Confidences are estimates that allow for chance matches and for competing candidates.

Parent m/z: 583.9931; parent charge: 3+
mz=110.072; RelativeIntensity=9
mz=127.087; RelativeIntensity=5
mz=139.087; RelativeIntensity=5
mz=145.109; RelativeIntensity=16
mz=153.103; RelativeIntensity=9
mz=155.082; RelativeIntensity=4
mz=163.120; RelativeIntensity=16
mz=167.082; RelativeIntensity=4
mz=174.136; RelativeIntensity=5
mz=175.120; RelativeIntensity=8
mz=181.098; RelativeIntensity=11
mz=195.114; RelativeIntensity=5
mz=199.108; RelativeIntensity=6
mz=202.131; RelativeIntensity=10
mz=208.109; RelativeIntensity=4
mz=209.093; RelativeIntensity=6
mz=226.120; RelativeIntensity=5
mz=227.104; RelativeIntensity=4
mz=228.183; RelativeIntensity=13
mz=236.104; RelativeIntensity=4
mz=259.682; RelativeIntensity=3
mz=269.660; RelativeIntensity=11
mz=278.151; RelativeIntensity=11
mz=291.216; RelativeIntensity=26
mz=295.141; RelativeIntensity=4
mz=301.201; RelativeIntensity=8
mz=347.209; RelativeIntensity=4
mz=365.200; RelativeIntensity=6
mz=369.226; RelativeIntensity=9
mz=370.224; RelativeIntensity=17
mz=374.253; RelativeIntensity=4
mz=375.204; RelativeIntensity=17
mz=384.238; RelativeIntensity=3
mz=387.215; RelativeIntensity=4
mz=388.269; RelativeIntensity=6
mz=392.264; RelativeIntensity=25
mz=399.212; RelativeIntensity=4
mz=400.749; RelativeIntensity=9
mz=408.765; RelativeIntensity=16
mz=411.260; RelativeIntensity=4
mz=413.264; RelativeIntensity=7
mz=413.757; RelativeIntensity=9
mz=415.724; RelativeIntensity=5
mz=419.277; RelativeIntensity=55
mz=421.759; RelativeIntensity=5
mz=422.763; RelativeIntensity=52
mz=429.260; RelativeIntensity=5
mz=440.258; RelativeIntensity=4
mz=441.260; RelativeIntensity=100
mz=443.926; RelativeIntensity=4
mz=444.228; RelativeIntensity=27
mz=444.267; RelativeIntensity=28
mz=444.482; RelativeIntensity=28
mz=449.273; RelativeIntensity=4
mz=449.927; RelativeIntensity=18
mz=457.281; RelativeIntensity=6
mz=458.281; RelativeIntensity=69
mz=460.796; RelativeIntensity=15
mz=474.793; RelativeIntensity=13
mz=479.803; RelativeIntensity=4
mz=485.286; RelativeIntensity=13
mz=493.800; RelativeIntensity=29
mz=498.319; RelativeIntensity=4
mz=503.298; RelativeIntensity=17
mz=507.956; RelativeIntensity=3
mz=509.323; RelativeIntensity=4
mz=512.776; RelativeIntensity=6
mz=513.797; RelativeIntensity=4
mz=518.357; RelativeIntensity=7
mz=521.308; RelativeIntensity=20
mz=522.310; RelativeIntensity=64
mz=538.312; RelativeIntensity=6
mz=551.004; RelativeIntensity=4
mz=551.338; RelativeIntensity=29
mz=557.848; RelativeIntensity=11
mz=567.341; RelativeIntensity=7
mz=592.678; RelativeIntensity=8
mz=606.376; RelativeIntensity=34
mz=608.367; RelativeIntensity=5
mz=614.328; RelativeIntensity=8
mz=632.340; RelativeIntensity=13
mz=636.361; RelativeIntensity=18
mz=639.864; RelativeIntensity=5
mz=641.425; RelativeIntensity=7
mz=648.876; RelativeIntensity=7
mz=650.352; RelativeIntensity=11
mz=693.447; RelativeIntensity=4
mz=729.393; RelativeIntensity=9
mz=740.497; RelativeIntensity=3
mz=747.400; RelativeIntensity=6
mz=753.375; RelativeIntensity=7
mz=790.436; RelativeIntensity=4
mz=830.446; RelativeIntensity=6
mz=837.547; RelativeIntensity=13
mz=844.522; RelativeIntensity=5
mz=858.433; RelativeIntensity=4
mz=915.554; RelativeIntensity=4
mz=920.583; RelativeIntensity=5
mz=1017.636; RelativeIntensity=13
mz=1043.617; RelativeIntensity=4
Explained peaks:
175.120	y1
369.226	y3
641.425	y4
740.497	y5
837.547	y6
419.277	y6(2+)
202.131	b1
370.224	b3
441.260	b4
538.312	b5
920.583	y7-H3PO4
460.796	y7-H3PO4(2+)
1017.636	y8-H3PO4
509.323	y8-H3PO4(2+)
557.848	y9-H3PO4(2+)
606.376	y10-H3PO4(2+)
174.136	a1
413.264	a4
551.338	parent-H3PO4(3+)
650.352	internal T(ph)PVK(itraq4)
747.400	internal PT(ph)PVK(itraq4)
145.109	whole tag
Putative IDs:
#1 (itraq4)-GPAAPPPT(ph)PVK(itraq4)PPR, 0.99
Modifications: an iTRAQ 4-plex tag on the N-terminus, phosphorylation on T8 and an iTRAQ 4-plex tag on K11
Matched intensity: 31%
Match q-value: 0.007
Source protein: Caveolae-associated protein 3 (CAVIN3, Q969G5)
Position in protein: 198-211

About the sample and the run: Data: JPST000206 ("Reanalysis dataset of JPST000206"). Sample organism: Homo sapiens. Quantitative phosphoproteomics comparing a metastatic clone of the colorectal cancer cell line HCT116 with its non-metastatic parent clone. Recorded for this sample: strain: HCT116; material: cells; extract: IMAC phosphopeptide enrichment; itraq mix: metastatic clone (116, 117) and non-metastatic parent clone (114, 115). The proteins had been digested by trypsin. Mass spectrometer: LTQ Orbitrap Velos.